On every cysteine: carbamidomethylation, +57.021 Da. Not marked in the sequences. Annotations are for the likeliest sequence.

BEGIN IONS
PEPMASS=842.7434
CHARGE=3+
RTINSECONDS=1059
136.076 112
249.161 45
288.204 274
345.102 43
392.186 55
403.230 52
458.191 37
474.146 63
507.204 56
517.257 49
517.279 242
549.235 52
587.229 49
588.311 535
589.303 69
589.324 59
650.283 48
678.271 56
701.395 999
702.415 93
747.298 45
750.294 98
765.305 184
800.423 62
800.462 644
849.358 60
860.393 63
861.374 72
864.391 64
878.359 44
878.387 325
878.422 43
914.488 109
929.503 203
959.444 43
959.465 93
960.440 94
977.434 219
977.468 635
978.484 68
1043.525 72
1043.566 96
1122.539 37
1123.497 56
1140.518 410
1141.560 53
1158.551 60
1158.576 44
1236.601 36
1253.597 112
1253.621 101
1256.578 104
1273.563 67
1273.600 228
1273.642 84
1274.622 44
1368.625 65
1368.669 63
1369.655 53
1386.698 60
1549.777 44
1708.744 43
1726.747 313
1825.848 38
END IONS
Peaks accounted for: y2 288.204, y3 403.230, y4 517.279, y5 588.311, y6 701.395, y7 800.462, y8 929.503, y9 1043.566, y10 1158.576, y11 1273.600, y12 1386.698, y13 1549.777, b5 549.235, b6 650.283, b7 765.305, b8 878.387, b9 977.468, b10 1140.518, b11 1253.597, b12 1368.625, b15 1726.747, b16 1825.848, y10-NH3 1141.560, y11-NH3 1256.578, y12-H2O 1368.669, y12-NH3 1369.655, b7-H2O 747.298, b8-H2O 860.393, b8-NH3 861.374, b9-H2O 959.444, b9-NH3 960.440, b10-NH3 1123.497, b11-NH3 1236.601, b15-H2O 1708.744, int DDN 345.102, int LDDN 458.191, int DDNE 474.146, int PSYNTD 678.271, Imm-Y 136.076
Putative peptide: SPSYNTDIVYLDDNEVLANDLR [secure]
Modifications: none
Elemental formula: C109H168N28O41
Precursor error: +6.4 ppm
Observed mass: 2525.208 Da
Order taken from the database: S1-N5, L21-R22

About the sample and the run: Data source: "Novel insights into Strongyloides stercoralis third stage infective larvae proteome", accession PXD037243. Sample origin: Strongyloides stercoralis. Sample details: material: infective third-stage larvae (iL3); time: 3 days agar plate culture; extract: RapiGest SF in TEAB lysate, tryptic digest. Enzyme used for proteolysis: trypsin. Data were collected on TripleTOF 5600.